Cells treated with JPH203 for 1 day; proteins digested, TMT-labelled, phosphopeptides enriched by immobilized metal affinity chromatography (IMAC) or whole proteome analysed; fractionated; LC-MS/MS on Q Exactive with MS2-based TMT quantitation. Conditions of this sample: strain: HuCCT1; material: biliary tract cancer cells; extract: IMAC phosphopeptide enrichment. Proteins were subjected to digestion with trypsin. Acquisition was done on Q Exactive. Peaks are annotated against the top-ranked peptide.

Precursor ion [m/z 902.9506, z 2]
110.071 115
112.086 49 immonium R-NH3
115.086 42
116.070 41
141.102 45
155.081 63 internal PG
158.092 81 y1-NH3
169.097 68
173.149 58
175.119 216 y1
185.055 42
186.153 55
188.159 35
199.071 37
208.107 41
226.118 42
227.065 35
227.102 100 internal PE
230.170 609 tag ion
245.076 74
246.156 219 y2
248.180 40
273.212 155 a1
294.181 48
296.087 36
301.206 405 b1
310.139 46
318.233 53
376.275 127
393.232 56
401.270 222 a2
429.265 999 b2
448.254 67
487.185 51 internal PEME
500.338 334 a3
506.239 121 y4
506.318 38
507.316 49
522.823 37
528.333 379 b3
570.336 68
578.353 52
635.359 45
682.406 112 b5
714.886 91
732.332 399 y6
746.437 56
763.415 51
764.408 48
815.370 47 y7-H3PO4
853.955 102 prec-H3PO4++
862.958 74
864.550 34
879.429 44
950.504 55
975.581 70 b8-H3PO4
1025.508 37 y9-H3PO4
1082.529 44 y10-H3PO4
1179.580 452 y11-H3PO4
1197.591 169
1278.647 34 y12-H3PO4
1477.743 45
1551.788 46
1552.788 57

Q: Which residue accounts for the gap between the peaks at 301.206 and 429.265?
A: The separation is 128.059, consistent with glutamine (Q) at residue mass 128.059.

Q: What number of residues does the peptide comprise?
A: Peptide length = 14 residues.

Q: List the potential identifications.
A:
- [+229.1629]-AQVPGPLT[+79.9663]PEMEAR 0.99

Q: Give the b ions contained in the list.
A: b1, b2, b3 and b5.

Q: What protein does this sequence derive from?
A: tRNA endonuclease ANKZF1 (ANKZF1, Q9H8Y5), residues 600 to 613.